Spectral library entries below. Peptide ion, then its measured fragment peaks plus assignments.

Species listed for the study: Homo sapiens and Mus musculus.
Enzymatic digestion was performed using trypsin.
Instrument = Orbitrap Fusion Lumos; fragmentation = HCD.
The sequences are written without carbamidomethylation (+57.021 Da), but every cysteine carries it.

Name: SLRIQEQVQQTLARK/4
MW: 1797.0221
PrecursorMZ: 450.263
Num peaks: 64
147.113 73 y1
173.129 999 a2
183.113 104 b2-H2O
200.140 75 QV-CO internal
201.124 112 b2
221.661 194
228.135 153 QV internal
240.098 188 QE-H2O internal
244.171 261 y4++
246.156 87
258.109 103 QE internal
270.193 79 LR internal
287.220 74
299.687 81 b5++
303.214 83 y2
339.167 95
350.211 107 y6-NH3++
357.225 464 b3
359.240 78
364.209 146 b6++
370.257 80
372.722 77
374.252 419 y3
398.251 130 RIQ internal
405.236 172
405.732 104
413.749 254 y7-H2O++
414.243 418 y7-NH3++
422.754 149 y7++
428.239 74 b7++
442.314 94 a4
460.288 102
468.257 88
470.309 264 b4
472.288 323 y8++
487.336 618 y4
519.295 75
521.962 86
527.303 187
527.807 298 y9-NH3++
533.309 102 y13+++
533.644 130 y13+++ isotope
536.318 102 y9++
570.374 90 y5-H2O
571.339 69
583.321 97
588.384 671 y5
591.834 105 y10-H2O++
598.368 463 b5
600.839 122 y10++
638.330 73
655.353 221
698.431 95 y6-H2O
699.417 242 y6-NH3
710.386 86 b6-NH3
716.442 718 y6
727.411 297 b6
754.421 92
810.451 113
827.475 232 y7-NH3
838.444 78 b7-NH3
844.500 397 y7
855.469 243 b7
943.568 127 y8
P(correct): 0.99

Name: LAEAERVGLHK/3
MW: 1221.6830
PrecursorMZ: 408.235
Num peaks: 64
147.113 337 y1
156.077 78
157.134 386 a2
173.092 94
178.276 95
185.129 180 b2
201.087 86
218.150 69
266.162 114 y2-H2O
284.172 171 y2
432.738 83
446.262 87 y8-H2O++
446.736 83
455.267 222 y8++
455.741 68
456.764 108
468.257 173
471.434 77
471.634 106
474.837 287
475.038 304
475.238 144
478.439 154
478.640 156
478.840 73
482.255 86
484.522 293
488.272 98
488.778 200
491.260 164
497.603 200
503.279 93
510.784 306 y9-H2O++
510.935 72
519.789 559 y9++
522.958 122
532.289 101
536.301 87
546.302 309 y10-H2O++
550.648 72
555.307 999 y10++
563.980 104
569.656 68
573.312 308
578.987 233
587.660 214
593.335 146
596.992 92
602.667 141
602.995 204
608.669 70
672.867 73
727.410 112
737.389 190
745.899 73
755.404 262
781.432 66
798.446 168 a8
826.441 471 b8
892.465 179
909.524 118 y8
910.474 94
963.499 208
981.509 158
P(correct): 0.99

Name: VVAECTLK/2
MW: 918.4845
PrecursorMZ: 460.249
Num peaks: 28
147.113 19 y1
155.082 11
171.149 487 a2
178.276 12
199.144 139 b2
201.087 16 AE internal
260.197 25 y2
353.146 22
357.159 11
361.118 25 AEC internal
361.245 36 y3
371.156 37
400.267 13
410.715 10 y7++
444.155 26
462.165 36 AECT internal
521.275 86 y4
547.254 17
557.239 25
558.336 19
575.249 18
578.314 14
612.335 12
632.307 14 y5-H2O
650.317 88 y5
703.344 23 y6-H2O
721.354 999 y6
820.422 218 y7
P(correct): 0.99

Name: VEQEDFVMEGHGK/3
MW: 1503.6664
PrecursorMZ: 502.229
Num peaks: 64
147.113 222 y1
178.279 144
183.113 48
185.165 111
187.144 50
199.180 60
201.123 404 a2
204.134 88 y2
229.118 226 b2
230.114 45 EQ-CO internal
235.108 44
240.098 174 EQ-H2O internal
241.082 70
242.150 83
258.109 83 EQ internal
260.197 69
329.653 93 y6++
341.193 89 y3
345.214 183
356.109 72
363.179 74
373.136 69 QED internal
388.246 290
398.215 267 y4
457.204 54
459.293 59
459.337 103
466.758 47
473.929 53
475.183 87
480.756 80
484.168 99
488.264 315
492.765 54
493.259 55
509.248 108 y5-H2O
519.278 52
520.263 76
527.258 321 y5
565.749 50 y10-H2O++
579.361 87
601.247 142 b5
602.298 61
620.775 55
629.328 53
629.780 194 y11-H2O++
630.276 200 y11-NH3++
630.327 62
631.235 47
640.289 109 y6-H2O
646.318 73
656.317 59
657.322 174
658.301 999 y6
658.837 50
673.310 69
694.301 72 y12-H2O++
748.316 119 b6
757.367 311 y7
775.482 125
856.422 105
904.435 137 y8
1019.462 160 y9
1148.504 111 y10
P(correct): 0.99

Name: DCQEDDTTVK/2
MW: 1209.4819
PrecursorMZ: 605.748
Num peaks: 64
147.113 227 y1
147.972 34
147.980 56
147.988 68
147.998 152
148.008 67
148.016 59
155.093 34
159.076 92
170.056 55
178.278 199
185.056 62
216.135 32
231.109 41
234.054 57
234.145 165
242.012 67
246.181 96 y2
248.070 235 a2
258.109 77 QE internal
259.038 153
259.104 246
276.065 611 b2
289.097 49 CQ internal
293.092 64
313.114 56
347.229 199 y3
358.199 36
367.205 162
372.188 135
392.181 58
404.124 110 b3
404.197 87
405.199 178
418.268 37
448.277 209 y4
459.216 127 y8-H2O++
473.207 38
475.287 49
490.234 530
516.140 34 b4-NH3
516.214 248
533.166 40 b4
539.229 54 y9-H2O++
539.722 90 y9-NH3++
542.726 36
548.235 51 y9++
562.319 404
563.305 150 y5
587.316 40
588.232 68
588.300 127
597.235 36 prec-NH3++
637.211 67
655.220 49
678.331 462 y6
789.360 109 y7-H2O
807.372 999 y7
899.408 54
900.396 64
917.421 199 y8-H2O
918.405 686 y8-NH3
935.430 948 y8
1105.444 136
P(correct): 0.99